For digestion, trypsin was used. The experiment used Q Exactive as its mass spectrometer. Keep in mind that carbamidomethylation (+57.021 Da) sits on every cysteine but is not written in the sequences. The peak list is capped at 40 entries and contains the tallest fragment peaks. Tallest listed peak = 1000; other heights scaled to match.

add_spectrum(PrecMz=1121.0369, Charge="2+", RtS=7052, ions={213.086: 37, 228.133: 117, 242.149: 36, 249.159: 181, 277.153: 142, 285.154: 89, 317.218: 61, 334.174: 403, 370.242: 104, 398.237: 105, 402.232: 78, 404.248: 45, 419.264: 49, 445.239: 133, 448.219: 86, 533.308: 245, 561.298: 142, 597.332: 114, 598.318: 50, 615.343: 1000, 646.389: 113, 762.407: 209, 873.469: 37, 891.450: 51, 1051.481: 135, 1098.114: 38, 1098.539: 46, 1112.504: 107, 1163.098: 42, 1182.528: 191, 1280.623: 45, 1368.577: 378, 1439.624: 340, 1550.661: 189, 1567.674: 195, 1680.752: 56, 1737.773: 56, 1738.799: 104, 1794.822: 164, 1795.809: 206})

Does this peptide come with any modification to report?
No modifications to list.

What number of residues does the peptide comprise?
21 amino acid residues.

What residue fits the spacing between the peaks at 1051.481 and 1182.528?
The interval measures 131.047 and matches methionine (M), residue mass 131.040.

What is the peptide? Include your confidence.
1. IYGLGGIQAGEMCEFPNSGIK	very strong

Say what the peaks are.
mz,ion
228.133,internal GLG
242.149,internal IQ
249.159,a2
277.153,b2
285.154,internal GLGG
317.218,y3
334.174,b3
404.248,y4
533.308,a6
561.298,b6
597.332,y6-H2O
598.318,y6-NH3
615.343,y6
762.407,y7
873.469,b9
891.450,y8
1051.481,y9
1112.504,prec-NH3++
1182.528,y10
1368.577,y12
1439.624,y13
1550.661,y14-NH3
1567.674,y14
1680.752,y15
1737.773,y16
1794.822,y17

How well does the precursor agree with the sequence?
Compared with the calculated m/z (1121.0376), the error amounts to -0.6 ppm.